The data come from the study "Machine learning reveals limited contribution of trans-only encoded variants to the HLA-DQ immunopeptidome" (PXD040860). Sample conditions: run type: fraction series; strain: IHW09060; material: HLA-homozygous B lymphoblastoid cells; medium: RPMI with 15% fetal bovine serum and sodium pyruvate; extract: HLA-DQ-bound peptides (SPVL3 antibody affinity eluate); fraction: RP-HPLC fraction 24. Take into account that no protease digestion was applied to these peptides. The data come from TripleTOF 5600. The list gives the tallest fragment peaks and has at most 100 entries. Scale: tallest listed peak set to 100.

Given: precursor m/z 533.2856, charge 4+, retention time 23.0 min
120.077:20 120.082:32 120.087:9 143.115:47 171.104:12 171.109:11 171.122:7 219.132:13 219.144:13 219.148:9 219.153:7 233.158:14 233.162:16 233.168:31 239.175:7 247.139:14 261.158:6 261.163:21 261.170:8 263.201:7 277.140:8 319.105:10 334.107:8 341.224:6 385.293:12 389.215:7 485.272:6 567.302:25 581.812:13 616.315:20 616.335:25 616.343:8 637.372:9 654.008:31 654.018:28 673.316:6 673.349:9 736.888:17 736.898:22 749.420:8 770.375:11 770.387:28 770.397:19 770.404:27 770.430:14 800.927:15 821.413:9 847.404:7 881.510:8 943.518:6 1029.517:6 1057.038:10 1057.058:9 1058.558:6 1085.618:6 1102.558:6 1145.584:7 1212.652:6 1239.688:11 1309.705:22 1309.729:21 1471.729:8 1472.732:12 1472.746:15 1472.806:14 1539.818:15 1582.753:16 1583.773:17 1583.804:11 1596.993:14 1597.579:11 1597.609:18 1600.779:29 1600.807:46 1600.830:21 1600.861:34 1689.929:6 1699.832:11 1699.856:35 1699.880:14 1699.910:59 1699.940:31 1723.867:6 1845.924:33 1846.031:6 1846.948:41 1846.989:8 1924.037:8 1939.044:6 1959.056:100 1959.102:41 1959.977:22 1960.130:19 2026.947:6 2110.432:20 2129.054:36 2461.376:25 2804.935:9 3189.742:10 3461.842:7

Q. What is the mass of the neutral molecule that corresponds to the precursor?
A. It comes to 2129.113 Da, via (m/z − 1.00728) × 4.

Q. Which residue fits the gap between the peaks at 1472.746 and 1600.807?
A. The difference is 128.061, which corresponds to glutamine (Q), residue mass 128.059.

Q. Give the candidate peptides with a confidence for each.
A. GILFVQYFHRVPFHRVD
Match confidence: 0.99
Other possibilities: none close

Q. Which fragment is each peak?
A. immonium F at 120.082; a2 at 143.115; b2 at 171.109; y3 at 389.215; y13^3 at 567.302; y9^2 at 581.812; y14^3 at 616.315; y15^3 at 654.018; y5 at 673.349; y11^2 at 736.888; y6 at 770.397; y12^2 at 800.927; y9-17 at 1145.584; y10 at 1309.705; y11 at 1472.746; y12-18 at 1582.753; y12-17 at 1583.773; y12 at 1600.807; y13 at 1699.880; b14-18 at 1723.867; y14 at 1846.948; y15 at 1959.977

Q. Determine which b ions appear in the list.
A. b2.

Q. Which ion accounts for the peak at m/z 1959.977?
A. m/z 1959.977 is labelled y15, which refers to the last 15 residues (LFVQYFHRVPFHRVD), charge 1+.

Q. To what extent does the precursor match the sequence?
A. Calculated m/z 533.2904 implies an error of -8.9 ppm.

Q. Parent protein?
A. Galectin-9 (LGALS9, O00182), residues 116 to 132.